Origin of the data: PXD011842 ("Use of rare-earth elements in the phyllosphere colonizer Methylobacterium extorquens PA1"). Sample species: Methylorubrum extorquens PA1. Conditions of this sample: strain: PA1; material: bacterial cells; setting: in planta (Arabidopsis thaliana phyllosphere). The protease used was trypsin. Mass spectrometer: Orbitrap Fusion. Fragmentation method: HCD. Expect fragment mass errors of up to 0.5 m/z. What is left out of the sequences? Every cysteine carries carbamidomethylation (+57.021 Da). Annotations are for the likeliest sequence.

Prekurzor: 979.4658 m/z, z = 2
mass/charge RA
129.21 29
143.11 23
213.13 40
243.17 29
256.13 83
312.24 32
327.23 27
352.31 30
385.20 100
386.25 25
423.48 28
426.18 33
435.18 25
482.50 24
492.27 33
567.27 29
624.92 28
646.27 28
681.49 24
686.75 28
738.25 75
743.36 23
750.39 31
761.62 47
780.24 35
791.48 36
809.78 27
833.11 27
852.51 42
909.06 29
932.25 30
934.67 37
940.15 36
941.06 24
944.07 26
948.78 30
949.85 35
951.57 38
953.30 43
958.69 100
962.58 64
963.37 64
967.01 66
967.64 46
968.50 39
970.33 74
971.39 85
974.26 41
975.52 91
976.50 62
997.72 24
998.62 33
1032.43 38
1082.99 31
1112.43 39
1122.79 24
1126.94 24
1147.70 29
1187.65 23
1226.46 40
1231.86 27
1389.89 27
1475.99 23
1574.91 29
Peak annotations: y(3) +FEK = 423.48, y(8) = 997.72, y(9) +D = 1112.43, y(10) +N = 1226.46, y(12)++ +TF = 738.25, b(1) +(+43.01)-V = 143.11, b(2) +L = 256.13, b(3) +E = 385.20, y(1)-H2O = 129.21, b(5)-H2O = 567.27, b(10)-H2O = 1187.65, p-H2O++ = 970.33, b(3) M+1 = 386.25
First choice: (+43.01)-VLEVTFNDDEKAMFEK
How sure: 80%
Lower-ranked matches: something unlisted - 20%